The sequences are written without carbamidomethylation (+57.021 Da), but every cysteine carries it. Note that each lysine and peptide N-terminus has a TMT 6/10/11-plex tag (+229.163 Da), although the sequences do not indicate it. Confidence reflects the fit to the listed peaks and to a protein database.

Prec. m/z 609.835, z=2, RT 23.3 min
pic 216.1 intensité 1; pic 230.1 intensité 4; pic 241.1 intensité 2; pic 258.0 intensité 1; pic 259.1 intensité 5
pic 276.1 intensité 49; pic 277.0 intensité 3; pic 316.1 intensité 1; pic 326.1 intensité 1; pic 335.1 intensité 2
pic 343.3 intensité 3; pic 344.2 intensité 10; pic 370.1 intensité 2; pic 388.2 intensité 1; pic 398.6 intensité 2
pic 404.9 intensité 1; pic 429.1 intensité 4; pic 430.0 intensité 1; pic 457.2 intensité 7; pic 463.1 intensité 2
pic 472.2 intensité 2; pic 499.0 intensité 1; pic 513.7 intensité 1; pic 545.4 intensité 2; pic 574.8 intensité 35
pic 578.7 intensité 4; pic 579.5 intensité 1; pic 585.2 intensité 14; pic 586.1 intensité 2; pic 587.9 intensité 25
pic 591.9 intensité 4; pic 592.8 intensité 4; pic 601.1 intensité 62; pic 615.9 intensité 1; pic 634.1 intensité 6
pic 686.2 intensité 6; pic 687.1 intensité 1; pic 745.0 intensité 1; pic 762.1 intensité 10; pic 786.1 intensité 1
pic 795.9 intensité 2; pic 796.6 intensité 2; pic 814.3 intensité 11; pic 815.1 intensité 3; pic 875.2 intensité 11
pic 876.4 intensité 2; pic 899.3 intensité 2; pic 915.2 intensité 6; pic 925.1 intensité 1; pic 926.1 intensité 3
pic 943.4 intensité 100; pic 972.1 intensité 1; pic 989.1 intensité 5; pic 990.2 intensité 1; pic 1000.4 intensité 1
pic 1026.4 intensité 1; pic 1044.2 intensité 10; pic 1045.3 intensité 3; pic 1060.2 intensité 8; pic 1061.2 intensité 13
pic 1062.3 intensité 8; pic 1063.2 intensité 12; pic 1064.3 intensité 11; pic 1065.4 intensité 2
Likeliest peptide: NLQTQETR (confidence 99%)
Calculated monoisotopic mass: 1217.6567 Da
Bonds covered: 7 of 7
Protein: Receptor-type tyrosine-protein phosphatase-like N (Ptprn, Q60673)
Protein positions: 858-865
Order not fixed by the main ion series: none
Peak identities: b6 at 943.4 | precursor-H2O(2+) at 601.1 | y2 at 276.1 | b3 at 585.2 | b5 at 814.3 | y7 at 875.2 | b1 at 344.2 | y6 at 762.1 | b7 at 1044.2 | b2 at 457.2 | b4 at 686.2 | y5 at 634.1 | y2-NH3 at 259.1 | a2 at 429.1 | b7 iso1 at 1045.3 | b5 iso1 at 815.1 | b3 iso1 at 586.1 | b4 iso1 at 687.1

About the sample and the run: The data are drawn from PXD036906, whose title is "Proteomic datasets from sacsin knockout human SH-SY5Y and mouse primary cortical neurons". Sampled organism(s): Mus musculus. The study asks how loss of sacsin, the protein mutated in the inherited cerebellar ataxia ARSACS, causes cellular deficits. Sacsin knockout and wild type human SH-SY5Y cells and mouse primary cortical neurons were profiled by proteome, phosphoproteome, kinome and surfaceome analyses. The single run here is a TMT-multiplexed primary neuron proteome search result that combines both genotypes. Digested with trypsin. Ion dissociation was performed by CID. Expect fragment mass errors of up to 0.5 m/z.